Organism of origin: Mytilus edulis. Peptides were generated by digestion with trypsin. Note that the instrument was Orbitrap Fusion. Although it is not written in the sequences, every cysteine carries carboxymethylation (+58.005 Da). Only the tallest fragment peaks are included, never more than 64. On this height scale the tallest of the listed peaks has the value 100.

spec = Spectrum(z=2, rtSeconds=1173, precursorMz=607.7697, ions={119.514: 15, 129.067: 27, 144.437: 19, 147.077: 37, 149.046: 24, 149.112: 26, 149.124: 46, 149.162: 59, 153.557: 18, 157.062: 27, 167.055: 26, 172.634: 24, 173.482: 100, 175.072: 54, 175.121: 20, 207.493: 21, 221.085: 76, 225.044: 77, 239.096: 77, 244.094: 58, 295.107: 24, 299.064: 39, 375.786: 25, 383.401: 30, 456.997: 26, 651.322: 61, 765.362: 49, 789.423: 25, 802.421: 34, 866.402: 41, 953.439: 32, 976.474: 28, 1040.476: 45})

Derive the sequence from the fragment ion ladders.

The precursor is at m/z 607.7697, its charge is 2+, and its neutral mass is 1213.525 Da.

y ions in order from the C-terminus, measured from water plus a proton (19.018):
y1 175.121: +156.103 = R
y? 651.322: +476.201 = a gap of unknown composition
y? 765.362: +114.040 = N
y? 866.402: +101.040 = T
y? 953.439: +87.037 = S
y? 1040.476: +87.037 = S
Interval from the last y ion to the full peptide (MH+): 174.06 = maybe S + S

The steps fix <174.06>SSTN<476.201>R, where a mass stands for residues that they leave open.

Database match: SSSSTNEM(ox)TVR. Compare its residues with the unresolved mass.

SS accounts for the 174.06 gap (calc. 174.064).
EM(ox)TV accounts for the 476.201 gap (calc. 476.194).
The whole peptide comes to 1213.524 Da, against 1213.525 measured.

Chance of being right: 0.99
Interpreted peaks:
ion	m/z
y1 +R	175.12
y5	651.32
y6 +N	765.36
y7 +T	866.40
y8 +S	953.44
y9 +S	1040.48
b2 +SS	175.07
y9-CH4SO	976.47
b2-H2O	157.06
b3-H2O	244.09
a2	147.08